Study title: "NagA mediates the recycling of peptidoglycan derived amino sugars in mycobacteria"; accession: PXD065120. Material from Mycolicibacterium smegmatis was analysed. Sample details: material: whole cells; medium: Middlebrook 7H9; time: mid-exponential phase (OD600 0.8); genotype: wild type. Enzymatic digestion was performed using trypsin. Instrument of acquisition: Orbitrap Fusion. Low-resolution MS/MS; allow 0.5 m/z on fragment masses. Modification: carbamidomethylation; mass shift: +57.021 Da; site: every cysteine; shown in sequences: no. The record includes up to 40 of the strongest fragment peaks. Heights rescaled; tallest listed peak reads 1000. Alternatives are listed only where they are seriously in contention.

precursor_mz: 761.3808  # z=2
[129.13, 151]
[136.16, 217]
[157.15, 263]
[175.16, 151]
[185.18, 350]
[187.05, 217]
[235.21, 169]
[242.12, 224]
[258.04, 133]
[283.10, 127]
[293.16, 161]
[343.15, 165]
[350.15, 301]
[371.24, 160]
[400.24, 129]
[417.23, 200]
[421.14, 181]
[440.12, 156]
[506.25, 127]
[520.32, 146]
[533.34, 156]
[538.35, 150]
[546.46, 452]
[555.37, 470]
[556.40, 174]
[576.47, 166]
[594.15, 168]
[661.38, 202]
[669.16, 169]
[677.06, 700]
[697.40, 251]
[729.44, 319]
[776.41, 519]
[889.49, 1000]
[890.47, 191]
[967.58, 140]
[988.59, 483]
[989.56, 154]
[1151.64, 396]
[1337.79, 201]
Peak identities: y7+ at 889.49, y6+ at 776.41, y8+ at 988.59, y4+ at 546.46, y9+ at 1151.64, b2+ at 185.18, a2+ at 157.15, b3+ at 242.12, imm(Y) at 136.16, y5+ at 661.38, y11+ at 1337.79, y3+ at 417.23, y7+ M+1 at 890.47, y9++ at 576.47, b4+ at 371.24, y8+ M+1 at 989.56, y1-H2O+ at 129.13, y3-NH3+ at 400.24, a5+ at 506.25
Call: LAGEYVLDDENRK (confident, 99%)
PTMs: none
Error: -0.0 ppm
Explained intensity: 55%
From protein: Cobaltochelatase, CobN subunit (cobN, A0QZ17)
Protein positions: 1149-1161
Species: Mycolicibacterium smegmatis
Observed mass: 1520.747 Da